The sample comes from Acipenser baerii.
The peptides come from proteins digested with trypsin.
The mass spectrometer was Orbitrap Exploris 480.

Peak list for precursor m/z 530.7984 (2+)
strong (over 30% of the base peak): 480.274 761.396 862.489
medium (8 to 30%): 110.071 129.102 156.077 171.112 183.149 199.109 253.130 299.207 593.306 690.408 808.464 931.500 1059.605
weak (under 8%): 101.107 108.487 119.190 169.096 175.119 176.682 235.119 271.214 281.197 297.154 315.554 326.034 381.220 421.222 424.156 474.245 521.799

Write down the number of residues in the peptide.
It has 10 residues.

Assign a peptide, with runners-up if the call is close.
TPTALRPAPH
Estimated probability: 99%

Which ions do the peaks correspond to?
H immonium at 110.071, y1 at 156.077, internal-PA at 169.096, a2 at 171.112, b2 at 199.109, y2-H2O at 235.119, y2 at 253.130, y7++ at 381.220, y4 at 421.222, y9++ at 480.274, p-H2O++ at 521.799, y6 at 690.408, b8 at 808.464, y8 at 862.489

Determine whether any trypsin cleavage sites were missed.
Zero missed sites.